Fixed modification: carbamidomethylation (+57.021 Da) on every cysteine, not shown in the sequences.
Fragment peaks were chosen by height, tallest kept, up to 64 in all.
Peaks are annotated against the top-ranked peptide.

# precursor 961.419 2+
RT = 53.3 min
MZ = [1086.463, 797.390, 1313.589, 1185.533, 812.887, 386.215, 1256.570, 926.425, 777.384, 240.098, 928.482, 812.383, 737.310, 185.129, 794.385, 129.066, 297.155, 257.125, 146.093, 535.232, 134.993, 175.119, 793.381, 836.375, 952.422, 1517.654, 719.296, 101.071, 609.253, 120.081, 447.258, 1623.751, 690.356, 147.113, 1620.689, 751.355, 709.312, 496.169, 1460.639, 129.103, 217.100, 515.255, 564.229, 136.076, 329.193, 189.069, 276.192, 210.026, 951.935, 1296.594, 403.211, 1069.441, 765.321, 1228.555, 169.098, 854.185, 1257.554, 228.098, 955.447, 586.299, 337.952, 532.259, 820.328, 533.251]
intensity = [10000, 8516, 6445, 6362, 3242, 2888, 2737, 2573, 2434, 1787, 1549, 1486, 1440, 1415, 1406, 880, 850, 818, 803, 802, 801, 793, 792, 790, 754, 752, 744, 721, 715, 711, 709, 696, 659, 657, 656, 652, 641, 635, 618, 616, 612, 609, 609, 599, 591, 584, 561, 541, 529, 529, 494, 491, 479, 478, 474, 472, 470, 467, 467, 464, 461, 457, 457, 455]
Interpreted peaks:
y1: 175.119
y3: 329.193
y4: 386.215
y5: 515.255
y6: 586.299
y8: 797.390
y9: 926.425
y10: 1086.463
y11: 1185.533
y12: 1256.570
y13: 1313.589
y14: 1460.639
b5: 609.253
b7: 737.310
b8: 836.375
y10-NH3: 1069.441
b7-H2O: 719.296
a7: 709.312
prec-H2O^2+: 952.422
GA-CO internal: 101.071
GA internal: 129.066
F immonium: 120.081
Putative peptide: MLCGFGAVCEPNAEGPGR
Estimated confidence: high, 99%
Modifications: only the fixed ones
Chemical formula: C79H124N24O26S3
Calculated monoisotopic mass: 1920.8281 Da
Backbone bonds with an ion: 12 of 17
Organism: Homo sapiens

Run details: Source species: Homo sapiens. The sample: strain: U2OS; material: cells; method: Q Exactive HF; fraction: F3. Precursors were fragmented using HCD.